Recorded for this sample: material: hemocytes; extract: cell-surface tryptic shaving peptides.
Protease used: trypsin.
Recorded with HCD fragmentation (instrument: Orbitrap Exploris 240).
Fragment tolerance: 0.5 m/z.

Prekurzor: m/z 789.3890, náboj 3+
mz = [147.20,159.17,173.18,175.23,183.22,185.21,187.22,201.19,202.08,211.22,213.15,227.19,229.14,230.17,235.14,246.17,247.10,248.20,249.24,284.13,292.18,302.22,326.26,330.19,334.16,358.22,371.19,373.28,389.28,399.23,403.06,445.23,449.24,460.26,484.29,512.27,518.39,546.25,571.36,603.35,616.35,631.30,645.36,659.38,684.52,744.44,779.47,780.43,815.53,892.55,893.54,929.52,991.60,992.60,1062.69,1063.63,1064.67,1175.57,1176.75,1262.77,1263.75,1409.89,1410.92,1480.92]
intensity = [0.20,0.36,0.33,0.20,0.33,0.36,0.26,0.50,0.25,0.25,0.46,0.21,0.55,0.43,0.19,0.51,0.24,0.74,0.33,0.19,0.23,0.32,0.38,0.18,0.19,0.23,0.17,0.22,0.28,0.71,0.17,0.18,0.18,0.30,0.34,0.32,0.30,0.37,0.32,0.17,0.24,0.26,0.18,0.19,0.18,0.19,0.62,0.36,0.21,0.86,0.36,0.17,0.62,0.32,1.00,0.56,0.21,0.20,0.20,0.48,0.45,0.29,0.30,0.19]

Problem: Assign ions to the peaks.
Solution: {"147.20": "y1 +K", "248.20": "y2 +T", "460.26": "y4 +PD", "616.35": "y5 +R", "779.47": "y6 +Y", "892.55": "y7 +L", "991.60": "y8 +V", "1062.69": "y9 +A", "1262.77": "y11 +SI", "1409.89": "y12 +F", "1480.92": "y13 +A", "246.17": "b2 +MN", "229.14": "b2-NH3", "780.43": "y6 iso1", "893.54": "y7 iso1", "992.60": "y8 iso1", "1063.63": "y9 iso1", "1263.75": "y11 iso1", "1410.92": "y12 iso1"}

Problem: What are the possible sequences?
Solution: MNSGM[+15.9949]FTTAFSIAVLYRPDTK
Confidence: confident
Also possible: -

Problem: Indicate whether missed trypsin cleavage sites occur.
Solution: Missed sites: 0.